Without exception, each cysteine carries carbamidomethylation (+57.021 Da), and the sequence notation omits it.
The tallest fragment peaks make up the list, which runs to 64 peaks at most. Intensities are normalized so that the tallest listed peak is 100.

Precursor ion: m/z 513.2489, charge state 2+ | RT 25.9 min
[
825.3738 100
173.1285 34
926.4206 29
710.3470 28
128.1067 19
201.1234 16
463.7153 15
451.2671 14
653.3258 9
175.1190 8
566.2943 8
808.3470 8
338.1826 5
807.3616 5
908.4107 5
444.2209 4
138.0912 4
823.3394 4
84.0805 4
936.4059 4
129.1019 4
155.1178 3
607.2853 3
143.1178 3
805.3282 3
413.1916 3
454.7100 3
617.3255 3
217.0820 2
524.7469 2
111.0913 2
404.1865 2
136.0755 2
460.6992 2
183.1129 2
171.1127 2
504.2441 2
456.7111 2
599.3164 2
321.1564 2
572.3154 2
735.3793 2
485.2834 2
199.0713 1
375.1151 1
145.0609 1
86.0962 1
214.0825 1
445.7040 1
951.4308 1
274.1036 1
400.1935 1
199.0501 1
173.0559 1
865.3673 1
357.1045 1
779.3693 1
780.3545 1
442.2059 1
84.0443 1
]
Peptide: VTN[Deamidated]GSDLYR
ID confidence: confident, 99%
Mods: deamidation on N3 | Molecular formula: C43H68N12O17 | Calculated monoisotopic mass: 1024.4825 Da | Share of listed intensity explained: 78% | Bonds covered: 8 of 8 | Source protein: Protease Do-like 1 (KIW84_011471, A0A9D5GUQ2)
Ions assigned:
[
825.3738 100 [y7]
173.1285 34 [a2]
926.4206 29 [y8]
710.3470 28 [y6]
128.1067 19 [unassigned]
201.1234 16 [b2]
463.7153 15 [y8(2+)]
451.2671 14 [y3]
653.3258 9 [y5]
175.1190 8 [y1]
566.2943 8 [y4]
808.3470 8 [y7-17]
338.1826 5 [y2]
807.3616 5 [y7-18]
908.4107 5 [y8-18]
444.2209 4 [unassigned]
138.0912 4 [unassigned]
823.3394 4 [unassigned]
84.0805 4 [unassigned]
936.4059 4 [unassigned]
129.1019 4 [unassigned]
155.1178 3 [unassigned]
607.2853 3 [unassigned]
143.1178 3 [unassigned]
805.3282 3 [unassigned]
413.1916 3 [y7(2+)]
454.7100 3 [y8-18(2+)]
617.3255 3 [unassigned]
217.0820 2 [internal-TN[Deamidated]]
524.7469 2 [unassigned]
111.0913 2 [unassigned]
404.1865 2 [y7-18(2+)]
136.0755 2 [Y immonium]
460.6992 2 [unassigned]
183.1129 2 [b2-18]
171.1127 2 [unassigned]
504.2441 2 [p-18(2+)]
456.7111 2 [unassigned]
599.3164 2 [unassigned]
321.1564 2 [y2-17]
572.3154 2 [unassigned]
735.3793 2 [unassigned]
485.2834 2 [unassigned]
199.0713 1 [internal-TN[Deamidated]-18]
375.1151 1 [internal-N[Deamidated]GSD]
145.0609 1 [internal-GS]
86.0962 1 [L/I immonium]
214.0825 1 [unassigned]
445.7040 1 [unassigned]
951.4308 1 [unassigned]
274.1036 1 [internal-TN[Deamidated]G]
400.1935 1 [unassigned]
199.0501 1 [unassigned]
173.0559 1 [internal-N[Deamidated]G]
865.3673 1 [unassigned]
357.1045 1 [unassigned]
779.3693 1 [unassigned]
780.3545 1 [unassigned]
442.2059 1 [unassigned]
84.0443 1 [unassigned]
]

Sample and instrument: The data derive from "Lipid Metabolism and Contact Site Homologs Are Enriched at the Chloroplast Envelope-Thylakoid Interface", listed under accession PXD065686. This one is from Lathyrus oleraceus. Conditions of this sample: material: chloroplast membrane fraction; extract: sucrose gradient membrane fraction, in-gel tryptic digest. Cleaved with trypsin. The instrument used was Orbitrap Eclipse.